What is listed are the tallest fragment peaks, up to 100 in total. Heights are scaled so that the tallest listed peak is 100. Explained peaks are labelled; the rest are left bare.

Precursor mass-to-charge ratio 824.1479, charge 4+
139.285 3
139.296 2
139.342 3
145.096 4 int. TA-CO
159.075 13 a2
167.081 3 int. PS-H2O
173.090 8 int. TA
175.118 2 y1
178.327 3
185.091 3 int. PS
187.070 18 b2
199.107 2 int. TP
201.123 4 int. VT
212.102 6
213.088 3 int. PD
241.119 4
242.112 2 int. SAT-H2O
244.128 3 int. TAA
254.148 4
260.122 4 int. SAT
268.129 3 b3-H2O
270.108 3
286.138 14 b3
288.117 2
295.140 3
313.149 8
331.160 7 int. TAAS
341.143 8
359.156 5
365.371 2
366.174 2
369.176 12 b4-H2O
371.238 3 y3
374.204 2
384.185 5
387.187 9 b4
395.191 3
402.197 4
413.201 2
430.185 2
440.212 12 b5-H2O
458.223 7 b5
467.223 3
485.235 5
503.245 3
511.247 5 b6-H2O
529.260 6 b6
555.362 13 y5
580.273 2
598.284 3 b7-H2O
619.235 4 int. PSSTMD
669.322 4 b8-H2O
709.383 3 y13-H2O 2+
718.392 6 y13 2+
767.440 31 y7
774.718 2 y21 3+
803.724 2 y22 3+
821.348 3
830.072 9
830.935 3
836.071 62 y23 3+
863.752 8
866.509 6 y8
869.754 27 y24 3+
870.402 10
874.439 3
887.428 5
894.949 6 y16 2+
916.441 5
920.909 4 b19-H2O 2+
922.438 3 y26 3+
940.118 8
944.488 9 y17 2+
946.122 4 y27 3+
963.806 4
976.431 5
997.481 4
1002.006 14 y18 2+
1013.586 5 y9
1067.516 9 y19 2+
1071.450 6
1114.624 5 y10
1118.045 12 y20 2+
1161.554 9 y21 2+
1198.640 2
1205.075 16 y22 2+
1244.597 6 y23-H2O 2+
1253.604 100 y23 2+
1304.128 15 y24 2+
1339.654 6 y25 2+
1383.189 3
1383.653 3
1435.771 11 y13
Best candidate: DAVTAASATPSSTMDVESHPSHTFVPDLAPVR, 0.99
Modified residues: none
Monoisotopic mass: 3292.5670 Da
Precursor error: -1.4 ppm
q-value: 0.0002
Neutral mass: 3292.562 Da
Residues whose order the peaks leave open: D1-A2, E17-H19, P20-H22, P26-D27, L28-A29, P30-V31

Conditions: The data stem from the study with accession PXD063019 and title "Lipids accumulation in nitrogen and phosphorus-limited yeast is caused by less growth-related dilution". Species in the dataset: Yarrowia lipolytica and Rhodotorula toruloides. Experimental condition: strain: IFO0880; material: cells; method: label-free data-dependent acquisition, Orbitrap Fusion Lumos. Cleaved with trypsin. Frag. method: HCD.